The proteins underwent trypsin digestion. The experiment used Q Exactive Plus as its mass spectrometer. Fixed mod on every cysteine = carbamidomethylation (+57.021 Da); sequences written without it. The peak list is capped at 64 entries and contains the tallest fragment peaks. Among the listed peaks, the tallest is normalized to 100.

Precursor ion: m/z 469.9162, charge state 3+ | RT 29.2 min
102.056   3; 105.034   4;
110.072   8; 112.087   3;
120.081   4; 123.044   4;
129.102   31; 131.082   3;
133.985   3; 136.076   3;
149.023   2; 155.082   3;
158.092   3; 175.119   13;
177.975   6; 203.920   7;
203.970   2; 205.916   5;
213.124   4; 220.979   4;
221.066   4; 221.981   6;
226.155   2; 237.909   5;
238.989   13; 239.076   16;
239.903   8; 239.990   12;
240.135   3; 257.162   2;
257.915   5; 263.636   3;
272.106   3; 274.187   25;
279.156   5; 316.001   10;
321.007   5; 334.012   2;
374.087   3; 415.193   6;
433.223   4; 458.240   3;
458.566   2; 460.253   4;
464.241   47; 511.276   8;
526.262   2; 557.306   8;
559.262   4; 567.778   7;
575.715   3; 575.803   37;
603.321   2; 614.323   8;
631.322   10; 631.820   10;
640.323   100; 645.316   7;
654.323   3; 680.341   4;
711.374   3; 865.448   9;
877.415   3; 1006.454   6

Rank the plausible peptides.
1) KEERPGPGPGEVR | 99%

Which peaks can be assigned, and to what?
y_1 +R 175.12
y_2 +V 274.19
y_4 +GE 460.25
y_5 +P 557.31
y_5²⁺ 279.16
y_6 +G 614.32
y_7 +P 711.37
y_9 +PG 865.45
y_9²⁺ 433.22
y_10²⁺ +R 511.28
y_11²⁺ +E 575.80
y_12²⁺ +E 640.32
b_11²⁺ 567.78
y_1-NH3 158.09
y_2-NH3 257.16
y_12-H2O²⁺ 631.32
y_12-NH3²⁺ 631.82
b_2-H2O 240.14
b_4-NH3 526.26
b_4-NH3²⁺ 263.64
b_6-NH3 680.34
b_11-NH3²⁺ 559.26
prec-NH3³⁺ 464.24
int. PG 155.08
int. EER 415.19
imm(E) 102.06
imm(R-NH3) 112.09